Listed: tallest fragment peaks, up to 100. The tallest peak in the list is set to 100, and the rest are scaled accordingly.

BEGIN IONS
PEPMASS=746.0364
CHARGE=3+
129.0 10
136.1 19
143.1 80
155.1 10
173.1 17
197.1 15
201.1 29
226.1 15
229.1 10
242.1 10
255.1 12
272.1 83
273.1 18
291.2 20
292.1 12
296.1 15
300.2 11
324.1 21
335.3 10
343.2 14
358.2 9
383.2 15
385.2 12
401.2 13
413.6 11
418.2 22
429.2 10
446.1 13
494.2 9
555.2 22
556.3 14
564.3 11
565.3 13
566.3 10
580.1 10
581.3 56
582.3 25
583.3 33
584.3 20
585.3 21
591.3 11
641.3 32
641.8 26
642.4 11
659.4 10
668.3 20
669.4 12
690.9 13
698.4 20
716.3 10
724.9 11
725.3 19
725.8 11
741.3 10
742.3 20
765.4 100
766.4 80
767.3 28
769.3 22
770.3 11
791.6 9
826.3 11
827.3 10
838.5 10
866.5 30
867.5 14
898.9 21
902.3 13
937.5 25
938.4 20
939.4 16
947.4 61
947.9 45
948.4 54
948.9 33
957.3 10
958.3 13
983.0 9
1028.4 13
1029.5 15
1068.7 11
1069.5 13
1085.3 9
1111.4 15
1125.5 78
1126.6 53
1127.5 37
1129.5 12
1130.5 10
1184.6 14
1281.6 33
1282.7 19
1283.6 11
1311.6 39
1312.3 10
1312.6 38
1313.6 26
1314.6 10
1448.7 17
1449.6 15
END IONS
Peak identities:
385.2	y3 +LPR
581.3	y5 +PV
291.2	y5++
668.3	y6 +S
765.4	y7 +P
383.2	y7++
866.5	y8 +T
937.5	y9 +A
1068.7	y10 +M
1125.5	y11 +G
1311.6	y12 +W
1448.7	y13 +H
725.3	y13++
898.9	y17++
947.4	y18++ +P
143.1	b2 +AA
343.2	b4 +EA
1111.4	b11
585.3	b12++ +G
255.1	y2-NH3
641.3	b13-H2O++
272.1	y2 or b3
983.0	y19++ or b20++
136.1	Y immonium
582.3	y5 isotope
867.5	y8 isotope
1126.6	y11 isotope
1449.6	y13 isotope
Potential peptides:
1) AAEAPGAGYHWGMATPSPVLPR (very strong, 99%)
Calculated monoisotopic mass: 2235.0895 Da | Error: -1.0 ppm | Share of listed intensity explained: 42% | Backbone bonds with an ion: 13 of 21 | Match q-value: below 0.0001 | Organism: Trichodesmium erythraeum | Precursor neutral mass: 2235.087 Da | Residues whose order the peaks leave open: E3-A4, G6-Y9, P18-V19, L20-R22

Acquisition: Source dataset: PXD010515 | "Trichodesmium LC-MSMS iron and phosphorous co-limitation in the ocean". The sample was prepared from Trichodesmium erythraeum IMS101. The sample: strain: IMS101. Digestion of the proteins employed trypsin. Note that the instrument was Orbitrap Fusion. MS2 resolution: low (0.5 m/z tolerance).